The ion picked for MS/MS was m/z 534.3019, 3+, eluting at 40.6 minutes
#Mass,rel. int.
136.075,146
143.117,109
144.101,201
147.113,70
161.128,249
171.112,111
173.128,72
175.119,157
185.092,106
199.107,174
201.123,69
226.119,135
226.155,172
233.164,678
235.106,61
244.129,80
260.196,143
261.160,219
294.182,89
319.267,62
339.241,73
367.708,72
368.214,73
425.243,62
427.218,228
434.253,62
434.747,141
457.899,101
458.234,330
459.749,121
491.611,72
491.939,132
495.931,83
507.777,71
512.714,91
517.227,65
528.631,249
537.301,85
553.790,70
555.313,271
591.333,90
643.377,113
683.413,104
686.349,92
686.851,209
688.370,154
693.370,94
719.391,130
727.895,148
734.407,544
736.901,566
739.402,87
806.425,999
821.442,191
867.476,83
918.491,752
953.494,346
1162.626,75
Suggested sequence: KPTLDKPSPETFVK[Methyl]
Conf.: high, 85%
Lower-ranked matches: -
Formula: C74H121N17O22
Precursor mass error: -2.1 ppm
Intensity explained: 48%
Bonds covered: 8 of 13
Protein match: Very-long-chain 3-oxoacyl-CoA reductase (HSD17B12, Q53GQ0)
Residues: 244-257
Organism: Homo sapiens
Peak identities: 161.128 y1, 260.196 y2, 734.407 y6, 367.708 y6++, 821.442 y7, 918.491 y8, 459.749 y8++, 688.370 y12++, 736.901 y13++, 226.155 b2, 555.313 b5, 683.413 b6, 434.253 b8++, 143.117 y1-H2O, 144.101 y1-NH3, 727.895 y13-H2O++, 537.301 b5-H2O, 425.243 b8-H2O++, 528.631 precursor-NH3+++, 171.112 int. PT-CO, 185.092 int. PS, 199.107 int. PT, 244.129 int. DK, 427.218 int. PTLD

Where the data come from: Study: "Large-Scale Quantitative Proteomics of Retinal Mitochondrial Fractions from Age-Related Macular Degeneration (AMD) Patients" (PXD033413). Material from Homo sapiens was analysed. Sample conditions: material: retinal pigment epithelium, organelle-enriched fraction; clinical group: early AMD (Minnesota Grading System stage 2). Proteins were subjected to digestion with trypsin. Spectra from Orbitrap Fusion Lumos.